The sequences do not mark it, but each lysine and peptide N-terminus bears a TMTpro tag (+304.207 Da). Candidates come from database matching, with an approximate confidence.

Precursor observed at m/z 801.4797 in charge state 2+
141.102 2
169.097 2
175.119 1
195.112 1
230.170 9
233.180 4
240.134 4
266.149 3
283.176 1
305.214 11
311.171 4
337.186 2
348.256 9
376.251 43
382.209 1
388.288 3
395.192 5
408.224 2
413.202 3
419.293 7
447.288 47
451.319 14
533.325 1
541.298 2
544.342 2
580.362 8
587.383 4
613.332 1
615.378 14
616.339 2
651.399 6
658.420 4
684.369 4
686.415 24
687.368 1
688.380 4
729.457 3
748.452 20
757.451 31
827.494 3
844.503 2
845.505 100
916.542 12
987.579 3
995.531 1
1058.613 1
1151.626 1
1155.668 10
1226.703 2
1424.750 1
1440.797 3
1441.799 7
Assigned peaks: 451.319 [y1 +K] | 580.362 [y2 +E] | 651.399 [y3 +A] | 748.452 [y4 +P] | 845.505 [y5 +P] | 916.542 [y6 +A] | 987.579 [y7 +A] | 1058.613 [y8 +A] | 1155.668 [y9 +P] | 1226.703 [y10 +A] | 376.251 [b1 +A] | 447.288 [b2 +A] | 544.342 [b3 +P] | 615.378 [b4 +A] | 686.415 [b5 +A] | 757.451 [b6 +A] | 1151.626 [b10] | 827.494 [y5-H2O] | 348.256 [a1] | 419.293 [a2] | 587.383 [a4] | 658.420 [a5] | 729.457 [a6] | 141.102 [internal-AP-CO] | 169.097 [internal-AP] | 195.112 [internal-PP] | 240.134 [internal-APA] | 266.149 [internal-APP] | 311.171 [internal-APAA] | 337.186 [internal-AAPP] | 395.192 [internal-PPAE] | 408.224 [internal-PAAAP] | 305.214 [intact tag]
Best match: AAPAAAPPAEK, probability 99%
Mods: only the fixed ones; Formula: C60[13C]14H122N14[15N]4O20; Precursor error: +0.9 ppm; Share of listed intensity explained: 88%; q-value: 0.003; Protein match: Histone H1.2 (H1-2, P15864); Location: 7-17; Protein's organism: Mus musculus; Residues whose order the peaks leave open: none

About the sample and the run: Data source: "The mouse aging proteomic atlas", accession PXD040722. Species of origin: Mus musculus. Recorded for this sample: strain: C57BL/6J; genotype: wild type; mixed in run: ages 6, 15, 24 and 30 months. The protein sample was treated with trypsin for digestion. Data were collected on Orbitrap Fusion Lumos.